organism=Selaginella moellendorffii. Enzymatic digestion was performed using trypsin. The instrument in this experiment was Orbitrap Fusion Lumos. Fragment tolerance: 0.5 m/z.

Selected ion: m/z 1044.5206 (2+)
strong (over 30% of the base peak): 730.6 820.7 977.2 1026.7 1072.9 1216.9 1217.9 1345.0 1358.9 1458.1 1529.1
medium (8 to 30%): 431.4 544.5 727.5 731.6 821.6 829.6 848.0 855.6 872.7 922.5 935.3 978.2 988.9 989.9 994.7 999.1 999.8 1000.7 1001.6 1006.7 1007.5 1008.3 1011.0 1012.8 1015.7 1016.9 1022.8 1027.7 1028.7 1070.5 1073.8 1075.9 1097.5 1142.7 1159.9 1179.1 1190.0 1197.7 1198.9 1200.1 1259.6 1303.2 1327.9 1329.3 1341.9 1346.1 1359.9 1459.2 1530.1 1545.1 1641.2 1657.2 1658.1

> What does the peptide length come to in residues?
Residue count: 20.

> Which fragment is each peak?
- y4, 431.4
- y5, 544.5
- y6, 730.6
- y7, 829.6
- y8, 1015.7
- y9, 1072.9
- y10, 1159.9
- y11, 1216.9
- y12, 1345.0
- y13, 1458.1
- y14, 1529.1
- y16, 1657.2
- b9, 872.7
- b14, 1358.9
- b15, 1545.1
- b16, 1658.1
- y11-H2O, 1198.9
- y12-NH3, 1327.9
- b8-NH3, 727.5
- b9-NH3, 855.6
- b11-NH3, 999.8
- b14-NH3, 1341.9
- y6 isotope, 731.6
- y11-H2O isotope, 1200.1
- y11 isotope, 1217.9
- y12 isotope, 1346.1
- b14 isotope, 1359.9
- y13 isotope, 1459.2
- y14 isotope, 1530.1

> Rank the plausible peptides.
MNADGAALQGSGWVWLGLNK
Est. probability: 99%

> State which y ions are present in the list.
y4, y5, y6, y7, y8, y9, y10, y11, y12, y13, y14 and y16.